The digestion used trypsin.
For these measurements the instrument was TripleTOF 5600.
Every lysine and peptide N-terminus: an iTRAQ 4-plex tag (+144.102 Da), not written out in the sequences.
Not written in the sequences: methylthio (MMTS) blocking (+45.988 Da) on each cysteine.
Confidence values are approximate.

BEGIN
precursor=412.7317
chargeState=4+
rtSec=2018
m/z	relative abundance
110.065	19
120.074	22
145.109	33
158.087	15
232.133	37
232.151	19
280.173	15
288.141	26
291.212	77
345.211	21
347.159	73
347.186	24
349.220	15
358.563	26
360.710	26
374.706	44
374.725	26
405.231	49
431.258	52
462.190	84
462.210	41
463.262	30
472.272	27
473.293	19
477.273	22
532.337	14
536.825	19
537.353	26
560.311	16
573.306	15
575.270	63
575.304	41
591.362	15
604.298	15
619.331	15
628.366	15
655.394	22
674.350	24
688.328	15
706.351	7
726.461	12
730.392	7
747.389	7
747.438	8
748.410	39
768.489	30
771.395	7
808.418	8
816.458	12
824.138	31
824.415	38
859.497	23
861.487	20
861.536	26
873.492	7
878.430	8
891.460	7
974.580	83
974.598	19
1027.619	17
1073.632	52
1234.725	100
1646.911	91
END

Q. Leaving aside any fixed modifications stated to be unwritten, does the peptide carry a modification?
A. The answer is no.

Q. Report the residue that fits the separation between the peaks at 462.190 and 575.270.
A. gap=113.080; residue=leucine or isoleucine (L/I); residue mass=113.084

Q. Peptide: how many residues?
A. Number of residues: 12.

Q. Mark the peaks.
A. 462.190 y4, 575.270 y5 +I, 288.141 y5^2+, 674.350 y6 +V, 532.337 b2 +DK, 748.410 b4 +SE, 374.706 b4^2+, 861.487 b5 +I, 431.258 b5^2+, 974.580 b6 +L, 1073.632 b7 +V, 730.392 b4-18, 591.362 a3, 145.109 intact tag

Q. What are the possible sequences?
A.
1. DKSEILVIDDGR [0.99]

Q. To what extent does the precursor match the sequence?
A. From the calculated m/z, 412.7343, an error of -6.4 ppm follows.